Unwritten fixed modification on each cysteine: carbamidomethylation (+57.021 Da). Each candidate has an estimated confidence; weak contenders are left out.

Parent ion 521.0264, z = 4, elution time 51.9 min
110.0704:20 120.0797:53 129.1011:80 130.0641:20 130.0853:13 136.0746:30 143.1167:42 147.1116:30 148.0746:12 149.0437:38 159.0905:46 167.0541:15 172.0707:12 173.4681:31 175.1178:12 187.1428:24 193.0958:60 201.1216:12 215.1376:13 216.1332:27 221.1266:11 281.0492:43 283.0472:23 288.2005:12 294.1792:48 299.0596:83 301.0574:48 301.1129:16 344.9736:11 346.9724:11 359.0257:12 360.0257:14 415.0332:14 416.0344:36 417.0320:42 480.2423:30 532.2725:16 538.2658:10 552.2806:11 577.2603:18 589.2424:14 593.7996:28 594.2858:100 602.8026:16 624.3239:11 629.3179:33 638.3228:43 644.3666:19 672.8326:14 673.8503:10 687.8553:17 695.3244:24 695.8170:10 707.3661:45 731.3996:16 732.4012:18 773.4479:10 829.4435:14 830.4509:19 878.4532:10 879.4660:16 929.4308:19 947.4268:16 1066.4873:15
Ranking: {"ISKPAPHWEGTAVINGEFK": 0.99}
PTMs: none
Molecular formula: C96H145N25O27
Theoretical neutral mass: 2080.0742 Da
Error: +1.1 ppm
Bond coverage: 9 of 18
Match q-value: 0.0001
Neutral mass: 2080.076 Da
Order taken from the database: I1-S2, K3-G10, G16-E17
Peak assignments:
| m/z | ion |
|---|---|
| 594.2858 | y5 |
| 129.1011 | y1-H2O |
| 120.0797 | imm(F) |
| 294.1792 | y2 |
| 159.0905 | imm(W) |
| 707.3661 | y6 |
| 638.3228 | b12++ |
| 629.3179 | b12-H2O++ |
| 147.1116 | y1 |
| 480.2423 | y4 |
| 593.7996 | b11-H2O++ |
| 110.0704 | imm(H) |
| 577.2603 | y5-NH3 |
| 687.8553 | b13++ |
| 301.1129 | int(NGE) |
| 602.8026 | b11++ |
| 130.0853 | y1-NH3 |
| 201.1216 | b2 |
| 552.2806 | b10++ |

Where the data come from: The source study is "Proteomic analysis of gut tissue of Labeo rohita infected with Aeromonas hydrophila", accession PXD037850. Species sampled: Labeo rohita. The protease used was trypsin. The instrument in this experiment was Orbitrap Fusion; ions were fragmented by HCD.